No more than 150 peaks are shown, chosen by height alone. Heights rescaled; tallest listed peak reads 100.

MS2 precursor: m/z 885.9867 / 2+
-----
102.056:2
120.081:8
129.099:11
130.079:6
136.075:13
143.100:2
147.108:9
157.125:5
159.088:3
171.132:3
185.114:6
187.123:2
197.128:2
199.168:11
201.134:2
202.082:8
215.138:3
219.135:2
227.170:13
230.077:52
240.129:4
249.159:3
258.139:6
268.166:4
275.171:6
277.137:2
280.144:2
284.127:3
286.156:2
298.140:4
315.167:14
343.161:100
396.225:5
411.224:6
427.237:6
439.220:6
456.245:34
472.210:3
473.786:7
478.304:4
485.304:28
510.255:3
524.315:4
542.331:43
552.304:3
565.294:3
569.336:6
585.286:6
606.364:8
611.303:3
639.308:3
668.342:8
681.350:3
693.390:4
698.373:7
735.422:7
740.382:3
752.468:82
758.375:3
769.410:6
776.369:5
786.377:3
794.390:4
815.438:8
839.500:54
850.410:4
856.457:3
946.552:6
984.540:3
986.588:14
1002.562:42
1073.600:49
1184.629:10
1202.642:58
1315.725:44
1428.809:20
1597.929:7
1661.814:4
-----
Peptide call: NDILLEAYSPLGPLQK, 0.99
Molecular formula: C81H131N19O25; Intensity explained: 74%; Bond coverage: 11 of 15; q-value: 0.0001; Neutral mass: 1769.959 Da; Residues whose order the peaks leave open: N1-D2, P10-L11, P13-L14, Q15-K16
Ion assignments: 102.056 is imm. E, 136.075 is imm. Y, 202.082 is a2, 230.077 is b2, 268.166 is int(PLG), 275.171 is y2, 315.167 is a3, 343.161 is b3, 396.225 is int(GPLQ), 439.220 is b4-17, 456.245 is b4, 478.304 is int(PLGPL), 485.304 is y4, 542.331 is y5, 552.304 is b5-17, 606.364 is int(PLGPLQ), 681.350 is b6-17, 698.373 is b6, 752.468 is y7, 769.410 is b7, 839.500 is y8, 1002.562 is y9, 1073.600 is y10, 1184.629 is y11-18, 1202.642 is y11, 1315.725 is y12, 1428.809 is y13

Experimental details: The peptides result from digestion with trypsin.